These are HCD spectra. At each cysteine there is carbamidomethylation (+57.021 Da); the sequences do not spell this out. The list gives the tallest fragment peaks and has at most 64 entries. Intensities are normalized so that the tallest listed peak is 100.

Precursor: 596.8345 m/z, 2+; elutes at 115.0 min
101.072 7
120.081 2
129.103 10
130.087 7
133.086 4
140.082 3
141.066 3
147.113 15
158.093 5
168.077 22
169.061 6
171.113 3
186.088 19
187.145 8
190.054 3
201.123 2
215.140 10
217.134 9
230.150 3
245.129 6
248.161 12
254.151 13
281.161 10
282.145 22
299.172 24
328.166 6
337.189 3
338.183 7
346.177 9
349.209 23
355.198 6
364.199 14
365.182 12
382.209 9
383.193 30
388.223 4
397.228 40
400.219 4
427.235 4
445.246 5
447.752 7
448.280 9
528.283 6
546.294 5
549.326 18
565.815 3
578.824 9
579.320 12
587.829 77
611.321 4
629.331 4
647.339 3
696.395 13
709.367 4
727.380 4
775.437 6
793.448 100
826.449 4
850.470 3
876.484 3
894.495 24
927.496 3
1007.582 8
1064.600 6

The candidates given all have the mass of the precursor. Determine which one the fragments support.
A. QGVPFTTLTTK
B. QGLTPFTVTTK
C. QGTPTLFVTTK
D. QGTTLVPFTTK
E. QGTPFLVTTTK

B (QGLTPFTVTTK).

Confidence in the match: high
Marked peaks:
- 101.072: a1
- 120.081: F immonium
- 129.103: y1-18
- 130.087: y1-17
- 147.113: y1
- 158.093: a2
- 168.077: b2-18
- 169.061: b2-17
- 171.113: GL internal
- 186.088: b2
- 187.145: LT-28 internal
- 201.123: TV internal
- 215.140: LT internal
- 217.134: PF-28 internal
- 230.150: y2-18
- 245.129: PF internal
- 248.161: y2
- 281.161: b3-18
- 282.145: b3-17
- 299.172: b3
- 328.166: TPF-18 internal
- 346.177: TPF internal
- 349.209: y3
- 382.209: b4-18
- 383.193: b4-17
- 388.223: y7-18^2
- 397.228: y7^2
- 400.219: b4
- 445.246: PFTV internal
- 447.752: y8^2
- 448.280: y4
- 546.294: PFTVT internal
- 549.326: y5
- 587.829: precursor-18^2
- 647.339: PFTVTT internal
- 696.395: y6
- 727.380: b7-18
- 775.437: y7-18
- 793.448: y7
- 826.449: b8-18
- 876.484: y8-18
- 894.495: y8
- 927.496: b9-18
- 1007.582: y9
- 1064.600: y10